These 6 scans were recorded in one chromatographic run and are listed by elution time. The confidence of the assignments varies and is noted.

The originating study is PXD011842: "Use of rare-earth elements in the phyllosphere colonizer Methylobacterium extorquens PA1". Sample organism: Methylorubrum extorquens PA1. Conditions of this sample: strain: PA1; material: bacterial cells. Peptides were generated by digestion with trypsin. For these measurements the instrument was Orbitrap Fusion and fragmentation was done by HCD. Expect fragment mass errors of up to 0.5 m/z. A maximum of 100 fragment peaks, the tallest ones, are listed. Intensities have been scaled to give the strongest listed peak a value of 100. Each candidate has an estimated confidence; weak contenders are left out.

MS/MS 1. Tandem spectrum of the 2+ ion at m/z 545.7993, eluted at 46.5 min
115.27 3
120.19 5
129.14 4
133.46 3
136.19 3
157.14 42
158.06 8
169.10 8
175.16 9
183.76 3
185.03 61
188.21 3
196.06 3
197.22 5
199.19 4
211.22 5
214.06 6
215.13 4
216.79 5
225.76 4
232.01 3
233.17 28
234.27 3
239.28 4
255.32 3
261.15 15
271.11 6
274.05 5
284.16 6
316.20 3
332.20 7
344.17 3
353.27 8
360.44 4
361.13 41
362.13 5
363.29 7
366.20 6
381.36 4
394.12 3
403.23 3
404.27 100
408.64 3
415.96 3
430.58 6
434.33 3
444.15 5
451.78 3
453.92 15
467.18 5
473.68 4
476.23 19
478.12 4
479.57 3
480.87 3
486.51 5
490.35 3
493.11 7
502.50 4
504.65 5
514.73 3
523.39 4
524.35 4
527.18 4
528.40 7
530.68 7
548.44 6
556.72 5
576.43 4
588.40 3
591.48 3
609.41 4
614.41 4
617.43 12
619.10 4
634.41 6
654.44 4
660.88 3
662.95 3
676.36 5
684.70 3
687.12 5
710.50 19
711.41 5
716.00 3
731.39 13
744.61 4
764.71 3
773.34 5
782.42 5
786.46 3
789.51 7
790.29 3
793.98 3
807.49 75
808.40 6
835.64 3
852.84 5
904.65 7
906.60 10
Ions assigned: 175.16 = y1; 361.13 = y3; 476.23 = y4; 710.50 = y6; 807.49 = y7; 404.27 = y7²⁺; 906.60 = y8; 453.92 = y8²⁺; 185.03 = b2; 284.16 = b3; 381.36 = b4; 363.29 = b4-H2O; 157.14 = a2; 353.27 = a4; 136.19 = imm. Y; 362.13 = y3 iso1; 711.41 = y6 iso1; 808.40 = y7 iso1
Candidate peptides:
1. AIVPYAN[+0.9840]SVR (98%)
Mass error: +2.0 ppm
Bonds covered: 6 of 9
Residues the ladder does not order: A1-I2, Y5-A6, S8-V9

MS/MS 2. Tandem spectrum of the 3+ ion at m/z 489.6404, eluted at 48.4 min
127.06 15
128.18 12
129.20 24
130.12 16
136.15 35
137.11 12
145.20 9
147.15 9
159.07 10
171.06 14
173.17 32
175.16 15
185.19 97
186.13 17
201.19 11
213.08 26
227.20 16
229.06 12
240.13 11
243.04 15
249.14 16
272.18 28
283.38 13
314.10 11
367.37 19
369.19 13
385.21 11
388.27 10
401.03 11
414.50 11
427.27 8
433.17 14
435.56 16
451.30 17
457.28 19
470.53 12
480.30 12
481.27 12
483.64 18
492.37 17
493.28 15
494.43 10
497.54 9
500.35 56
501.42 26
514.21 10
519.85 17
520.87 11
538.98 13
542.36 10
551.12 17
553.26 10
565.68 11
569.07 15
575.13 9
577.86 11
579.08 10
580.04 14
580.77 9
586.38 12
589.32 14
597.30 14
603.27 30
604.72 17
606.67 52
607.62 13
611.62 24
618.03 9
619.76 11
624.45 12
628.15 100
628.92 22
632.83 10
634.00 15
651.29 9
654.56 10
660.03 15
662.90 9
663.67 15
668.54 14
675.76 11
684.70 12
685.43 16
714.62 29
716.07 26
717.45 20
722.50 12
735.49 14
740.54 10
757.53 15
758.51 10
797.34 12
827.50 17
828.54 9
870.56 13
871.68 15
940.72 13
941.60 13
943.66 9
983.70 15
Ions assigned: 175.16 = y1; 500.35 = y4; 870.56 = y7; 492.37 = y8²⁺; 213.08 = b2; 314.10 = b3; 597.30 = b6; 185.19 = a2; 385.21 = b4 or y3-H2O; 628.15 = y5 or y11²⁺
Candidate peptides:
1. VLTAVLLEKPGK[+43.0058]R (50%)
2. VLTAVLLEK[+43.0058]PGKR (35%)
3. something else (15%)
Too few site-determining ions to place the modification firmly.
Organism: Methylorubrum extorquens

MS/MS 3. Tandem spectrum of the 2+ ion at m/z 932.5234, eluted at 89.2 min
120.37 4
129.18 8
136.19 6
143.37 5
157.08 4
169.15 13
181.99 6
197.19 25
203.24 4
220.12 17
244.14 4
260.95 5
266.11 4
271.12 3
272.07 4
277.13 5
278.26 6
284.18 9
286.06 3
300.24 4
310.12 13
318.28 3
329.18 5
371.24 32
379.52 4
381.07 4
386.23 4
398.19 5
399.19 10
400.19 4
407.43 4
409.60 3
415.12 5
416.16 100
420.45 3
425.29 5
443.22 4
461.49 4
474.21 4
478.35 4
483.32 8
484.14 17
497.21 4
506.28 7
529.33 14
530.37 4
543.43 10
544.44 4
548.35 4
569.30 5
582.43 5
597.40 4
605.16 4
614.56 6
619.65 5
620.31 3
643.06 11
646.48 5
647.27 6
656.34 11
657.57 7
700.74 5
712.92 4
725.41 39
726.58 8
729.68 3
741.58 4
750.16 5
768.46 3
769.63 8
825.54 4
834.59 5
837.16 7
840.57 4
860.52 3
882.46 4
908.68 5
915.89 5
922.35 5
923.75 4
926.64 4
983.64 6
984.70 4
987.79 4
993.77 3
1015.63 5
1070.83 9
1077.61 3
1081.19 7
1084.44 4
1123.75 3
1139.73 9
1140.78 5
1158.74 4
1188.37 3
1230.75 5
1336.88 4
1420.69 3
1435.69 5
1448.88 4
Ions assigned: 220.12 = y2; 416.16 = y4; 529.33 = y5; 300.24 = b2; 371.24 = b3; 484.14 = b4; 597.40 = b5; 983.64 = b8; 1448.88 = b13; 398.19 = y4-H2O; 399.19 = y4-NH3; 569.30 = a5; 725.41 = y7 or b6; 1139.73 = b10 or y11; 400.19 = y4-NH3 iso1; 530.37 = y5 iso1; 984.70 = b8 iso1
Candidate peptides:
1. [+57.0215]-IEAILKEEGVPVLPVSN (75%)
2. something else (25%)

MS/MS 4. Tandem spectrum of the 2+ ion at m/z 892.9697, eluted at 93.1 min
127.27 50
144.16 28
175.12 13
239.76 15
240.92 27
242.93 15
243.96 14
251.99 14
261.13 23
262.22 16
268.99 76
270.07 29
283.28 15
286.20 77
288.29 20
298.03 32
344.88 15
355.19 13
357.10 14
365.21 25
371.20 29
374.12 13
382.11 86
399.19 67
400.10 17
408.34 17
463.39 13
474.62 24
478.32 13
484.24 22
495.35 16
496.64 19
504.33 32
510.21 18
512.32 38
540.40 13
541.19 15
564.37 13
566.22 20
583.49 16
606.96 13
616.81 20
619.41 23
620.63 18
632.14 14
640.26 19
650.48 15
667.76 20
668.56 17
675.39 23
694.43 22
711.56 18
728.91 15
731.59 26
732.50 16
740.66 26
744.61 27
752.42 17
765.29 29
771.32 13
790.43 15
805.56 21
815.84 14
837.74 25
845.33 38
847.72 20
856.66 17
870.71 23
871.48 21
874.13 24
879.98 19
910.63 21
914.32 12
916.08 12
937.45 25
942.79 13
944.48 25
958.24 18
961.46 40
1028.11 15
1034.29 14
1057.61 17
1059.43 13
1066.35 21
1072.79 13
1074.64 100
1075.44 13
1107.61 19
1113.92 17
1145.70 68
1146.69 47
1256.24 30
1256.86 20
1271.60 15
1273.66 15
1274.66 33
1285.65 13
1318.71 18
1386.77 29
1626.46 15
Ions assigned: 261.13 = y2; 504.33 = y4; 619.41 = y5; 961.46 = y8; 1074.64 = y9; 1145.70 = y10; 1273.66 = y11; 1386.77 = y12; 286.20 = b2; 399.19 = b3; 512.32 = b4; 711.56 = b6; 944.48 = y8-NH3; 495.35 = b4-NH3; 694.43 = b6-NH3; 144.16 = a1; 371.20 = a3; 910.63 = a8; 400.10 = b3 iso1; 1075.44 = y9 iso1; 1146.69 = y10 iso1
Candidate peptides:
1. K[+43.0058]NIIQALNDLDWGNK (85%)
2. something else (15%)
Mass error: +1.8 ppm
Bonds covered: 9 of 14
Organism: Methylorubrum extorquens
Residues the ladder does not order: K1-N2, N8-L10, W12-G13, N14-K15

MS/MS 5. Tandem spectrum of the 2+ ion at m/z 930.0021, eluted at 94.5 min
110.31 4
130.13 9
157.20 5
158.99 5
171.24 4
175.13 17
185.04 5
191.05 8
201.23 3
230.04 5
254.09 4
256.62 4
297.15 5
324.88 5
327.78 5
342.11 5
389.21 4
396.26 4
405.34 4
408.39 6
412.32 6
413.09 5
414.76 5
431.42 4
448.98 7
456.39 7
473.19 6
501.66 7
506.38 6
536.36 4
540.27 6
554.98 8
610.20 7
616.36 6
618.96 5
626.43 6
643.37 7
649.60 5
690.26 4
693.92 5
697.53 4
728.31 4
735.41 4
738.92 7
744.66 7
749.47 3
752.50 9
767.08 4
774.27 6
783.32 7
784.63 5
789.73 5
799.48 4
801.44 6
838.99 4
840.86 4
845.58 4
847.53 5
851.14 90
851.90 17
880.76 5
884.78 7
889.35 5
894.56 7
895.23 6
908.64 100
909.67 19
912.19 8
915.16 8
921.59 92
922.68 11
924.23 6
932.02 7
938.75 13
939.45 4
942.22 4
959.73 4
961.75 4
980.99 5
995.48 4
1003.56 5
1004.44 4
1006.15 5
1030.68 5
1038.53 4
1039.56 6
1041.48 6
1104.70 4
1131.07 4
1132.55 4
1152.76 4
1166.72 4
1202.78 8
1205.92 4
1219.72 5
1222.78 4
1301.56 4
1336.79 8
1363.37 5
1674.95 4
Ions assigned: 175.13 = y1; 938.75 = y9; 1222.78 = y12; 851.14 = y16²⁺; 405.34 = b3; 506.38 = b4; 1202.78 = b11; 157.20 = y1-H2O; 456.39 = y4-NH3; 1205.92 = y12-NH3; 1336.79 = y13-NH3
Candidate peptides:
1. [+43.0058]-DVFTMGARPIAALNALR (85%)
2. something else (15%)
Mass error: +0.7 ppm
Bonds covered: 7 of 16
Organism: Methylorubrum extorquens
Residues the ladder does not order: V2-F3, G6-R8, P9-A11, A12-L16

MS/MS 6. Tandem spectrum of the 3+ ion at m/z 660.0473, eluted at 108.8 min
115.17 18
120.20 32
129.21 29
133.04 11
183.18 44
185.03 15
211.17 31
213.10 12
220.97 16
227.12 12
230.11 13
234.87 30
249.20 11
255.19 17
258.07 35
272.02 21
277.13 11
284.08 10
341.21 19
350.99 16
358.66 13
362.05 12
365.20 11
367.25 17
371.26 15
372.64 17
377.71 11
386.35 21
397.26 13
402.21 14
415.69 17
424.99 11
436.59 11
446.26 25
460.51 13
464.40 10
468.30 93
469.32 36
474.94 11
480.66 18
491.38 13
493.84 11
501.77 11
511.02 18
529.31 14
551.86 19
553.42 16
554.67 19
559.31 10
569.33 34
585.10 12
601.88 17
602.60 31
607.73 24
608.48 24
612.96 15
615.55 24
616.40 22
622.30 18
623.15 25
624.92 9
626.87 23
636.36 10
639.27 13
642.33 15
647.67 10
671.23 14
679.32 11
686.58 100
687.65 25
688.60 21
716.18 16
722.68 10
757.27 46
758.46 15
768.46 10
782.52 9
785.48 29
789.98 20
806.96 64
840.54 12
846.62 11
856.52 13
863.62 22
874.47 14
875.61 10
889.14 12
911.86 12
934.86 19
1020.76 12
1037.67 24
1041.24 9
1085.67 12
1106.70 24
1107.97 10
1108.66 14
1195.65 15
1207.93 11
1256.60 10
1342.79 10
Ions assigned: 371.26 = y3; 468.30 = y4; 234.87 = y4²⁺; 615.55 = y5; 686.58 = y6; 785.48 = y7; 1106.70 = y10; 1342.79 = y12; 757.27 = y14²⁺; 911.86 = y17²⁺; 367.25 = b3; 636.36 = b6; 480.66 = b9²⁺; 255.19 = y2-NH3; 129.21 = a1; 120.20 = imm. F; 469.32 = y4 iso1; 687.65 = y6 iso1
Candidate peptides:
1. [+43.0058]-LPLVGLVHSSFVAFPVPR (80%)
2. something else (20%)